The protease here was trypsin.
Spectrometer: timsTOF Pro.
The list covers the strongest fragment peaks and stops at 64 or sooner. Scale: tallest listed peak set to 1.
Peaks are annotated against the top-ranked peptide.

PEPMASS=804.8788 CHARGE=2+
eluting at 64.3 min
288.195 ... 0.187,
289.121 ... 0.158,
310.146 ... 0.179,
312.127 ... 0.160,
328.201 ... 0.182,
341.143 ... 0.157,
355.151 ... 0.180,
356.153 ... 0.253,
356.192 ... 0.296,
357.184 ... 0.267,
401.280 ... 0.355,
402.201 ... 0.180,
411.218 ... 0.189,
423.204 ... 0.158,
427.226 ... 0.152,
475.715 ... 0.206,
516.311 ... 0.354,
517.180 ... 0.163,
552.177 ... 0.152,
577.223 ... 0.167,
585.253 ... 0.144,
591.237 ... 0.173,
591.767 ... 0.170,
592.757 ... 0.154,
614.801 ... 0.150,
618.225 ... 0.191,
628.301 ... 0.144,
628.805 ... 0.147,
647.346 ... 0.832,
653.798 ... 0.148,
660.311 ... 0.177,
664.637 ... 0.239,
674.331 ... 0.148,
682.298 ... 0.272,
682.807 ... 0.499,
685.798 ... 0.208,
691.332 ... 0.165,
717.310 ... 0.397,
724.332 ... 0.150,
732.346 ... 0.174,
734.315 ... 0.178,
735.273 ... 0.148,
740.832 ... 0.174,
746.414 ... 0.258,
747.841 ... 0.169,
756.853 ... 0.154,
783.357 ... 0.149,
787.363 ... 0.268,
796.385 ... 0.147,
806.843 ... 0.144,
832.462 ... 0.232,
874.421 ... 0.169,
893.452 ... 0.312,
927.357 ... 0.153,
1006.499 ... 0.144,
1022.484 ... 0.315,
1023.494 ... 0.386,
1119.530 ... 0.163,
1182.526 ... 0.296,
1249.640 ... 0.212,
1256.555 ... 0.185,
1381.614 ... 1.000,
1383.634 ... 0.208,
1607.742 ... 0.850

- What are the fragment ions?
  1381.614 [y11], 647.346 [y5], 682.807 [y11-NH3^2], 1023.494 [y8+i], 401.280 [y3], 516.311 [y4], 1022.484 [y8], 893.452 [y7], 356.192 [b3], 1182.526 [y9], 682.298 [y11-H2O^2], 746.414 [y6], 288.195 [y2], 328.201 [a3], 591.767 [y9^2], 427.226 [b4]

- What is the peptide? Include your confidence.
  VQQAC(cam)EM(ox)VMDILR
Estimated probability: 99%
Competing matches: none

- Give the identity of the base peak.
  m/z 1381.614 is y11: the last 11 residues (QACEMVMDILR), charge 1+.

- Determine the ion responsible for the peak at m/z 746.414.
  The ion observed at m/z 746.414 is y6. It represents the last 6 residues (VMDILR), charge 1+.

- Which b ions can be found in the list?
  b3 and b4.